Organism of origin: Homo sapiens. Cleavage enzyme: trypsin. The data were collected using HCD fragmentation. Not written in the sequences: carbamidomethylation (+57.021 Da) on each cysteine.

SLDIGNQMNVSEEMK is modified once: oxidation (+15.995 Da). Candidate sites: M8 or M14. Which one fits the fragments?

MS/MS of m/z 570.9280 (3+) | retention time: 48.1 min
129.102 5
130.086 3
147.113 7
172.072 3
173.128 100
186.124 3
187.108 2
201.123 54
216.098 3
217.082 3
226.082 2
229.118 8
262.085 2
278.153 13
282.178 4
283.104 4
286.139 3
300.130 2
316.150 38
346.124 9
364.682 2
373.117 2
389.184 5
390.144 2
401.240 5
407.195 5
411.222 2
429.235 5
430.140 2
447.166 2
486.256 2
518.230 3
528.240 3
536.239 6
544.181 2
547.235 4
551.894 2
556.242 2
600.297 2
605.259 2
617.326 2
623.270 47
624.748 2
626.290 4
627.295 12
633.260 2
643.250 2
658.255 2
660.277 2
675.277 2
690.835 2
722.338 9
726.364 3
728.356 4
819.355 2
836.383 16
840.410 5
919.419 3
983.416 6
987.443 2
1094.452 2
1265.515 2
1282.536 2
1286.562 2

The modification must be on M8, not on M14, to fit y2 at 278.153, y5 at 623.270 and y7 at 836.383. Position of the modification: M8. Written out: SLDIGNQM[+15.9949]NVSEEMK.

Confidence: 99%
Annotated peaks: y1-H2O (129.102), y1-NH3 (130.086), y1 (147.113), GN internal (172.072), a2 (173.128), VS internal (187.108), b2 (201.123), SE internal (217.082), LD internal (229.118), M[+15.9949]N internal (262.085), y2 (278.153), DIG internal (286.139), GNQ internal (300.130), b3 (316.150), SEE internal (346.124), y3-H2O (389.184), NQM[+15.9949] internal (390.144), a4 (401.240), y3 (407.195), b4-H2O (411.222), b4 (429.235), GNQM[+15.9949] internal (447.166), b5 (486.256), y4-H2O (518.230), y4 (536.239), y9-H2O(2+) (547.235), y9(2+) (556.242), b6 (600.297), y5-H2O (605.259), y5 (623.270), y11-NH3(2+) (633.260), y6 (722.338), b7 (728.356), y7-NH3 (819.355), y7 (836.383), y8-CH4SO (919.419), y8 (983.416), y9-NH3 (1094.452), y11-NH3 (1265.515), y11 (1282.536), b12-H2O (1286.562)